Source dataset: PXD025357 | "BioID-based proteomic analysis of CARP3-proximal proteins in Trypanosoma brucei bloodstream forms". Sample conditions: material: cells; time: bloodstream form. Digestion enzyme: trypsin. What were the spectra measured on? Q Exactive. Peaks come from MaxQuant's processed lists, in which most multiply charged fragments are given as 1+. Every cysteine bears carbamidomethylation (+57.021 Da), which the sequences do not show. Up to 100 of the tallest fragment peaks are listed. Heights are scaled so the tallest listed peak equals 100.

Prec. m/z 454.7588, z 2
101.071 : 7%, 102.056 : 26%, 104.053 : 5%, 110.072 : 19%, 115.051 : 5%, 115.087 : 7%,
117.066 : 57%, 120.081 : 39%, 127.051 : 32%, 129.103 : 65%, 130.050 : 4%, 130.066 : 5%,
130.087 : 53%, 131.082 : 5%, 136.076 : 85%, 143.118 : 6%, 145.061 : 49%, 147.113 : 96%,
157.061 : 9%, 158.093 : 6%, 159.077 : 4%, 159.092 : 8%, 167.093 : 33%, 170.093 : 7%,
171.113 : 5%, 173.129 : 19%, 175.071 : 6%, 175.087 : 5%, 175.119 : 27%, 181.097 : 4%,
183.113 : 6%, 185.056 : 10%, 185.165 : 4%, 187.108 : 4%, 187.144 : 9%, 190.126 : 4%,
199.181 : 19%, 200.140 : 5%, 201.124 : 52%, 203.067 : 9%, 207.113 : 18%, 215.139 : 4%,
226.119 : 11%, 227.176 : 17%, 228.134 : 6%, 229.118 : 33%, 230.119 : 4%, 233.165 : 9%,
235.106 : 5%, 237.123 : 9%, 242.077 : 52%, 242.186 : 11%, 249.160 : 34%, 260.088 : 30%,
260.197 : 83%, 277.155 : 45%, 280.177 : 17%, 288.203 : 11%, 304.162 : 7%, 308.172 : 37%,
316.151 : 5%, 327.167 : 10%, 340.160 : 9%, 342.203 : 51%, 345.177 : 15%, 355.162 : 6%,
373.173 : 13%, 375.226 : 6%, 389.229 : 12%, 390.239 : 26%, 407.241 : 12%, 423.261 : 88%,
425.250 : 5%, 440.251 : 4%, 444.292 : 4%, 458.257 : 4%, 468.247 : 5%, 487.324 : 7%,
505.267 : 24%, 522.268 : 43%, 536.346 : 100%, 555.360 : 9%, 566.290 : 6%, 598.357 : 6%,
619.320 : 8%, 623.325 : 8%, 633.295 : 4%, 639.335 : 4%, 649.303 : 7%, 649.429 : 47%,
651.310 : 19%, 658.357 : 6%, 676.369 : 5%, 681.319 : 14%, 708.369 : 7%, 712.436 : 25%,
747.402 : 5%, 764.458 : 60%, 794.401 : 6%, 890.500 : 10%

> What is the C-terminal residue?
It is lysine (K).

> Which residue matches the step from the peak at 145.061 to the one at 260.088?
Taking the difference yields 115.027, in agreement with aspartate (D), residue mass 115.027.

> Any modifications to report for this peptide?
Negative.

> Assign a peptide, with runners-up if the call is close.
  GSDIIYLK [secure]

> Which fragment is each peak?
- 117.07: a2
- 127.05: b2-H2O
- 129.10: y1-H2O
- 130.09: y1-NH3
- 136.08: Imm-Y
- 145.06: b2
- 147.11: y1
- 175.07: int. SD-CO
- 185.06: int. SD-H2O
- 199.18: int. II-CO
- 201.12: int. DI-CO
- 203.07: int. SD
- 227.18: int. II
- 229.12: int. DI
- 230.12: int. DI M+1
- 242.08: b3-H2O
- 242.19: y2-H2O
- 249.16: int. IY-CO
- 260.09: b3
- 260.20: y2
- 277.16: int. IY
- 316.15: int. SDI
- 342.20: int. DII
- 345.18: a4
- 355.16: b4-H2O
- 373.17: b4
- 390.24: int. IIY
- 423.26: y3
- 468.25: b5-H2O
- 505.27: int. DIIY
- 536.35: y4
- 649.43: y5
- 764.46: y6

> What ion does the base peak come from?
That's y4 at m/z 536.346, in other words the last 4 residues (IYLK), charge 1+.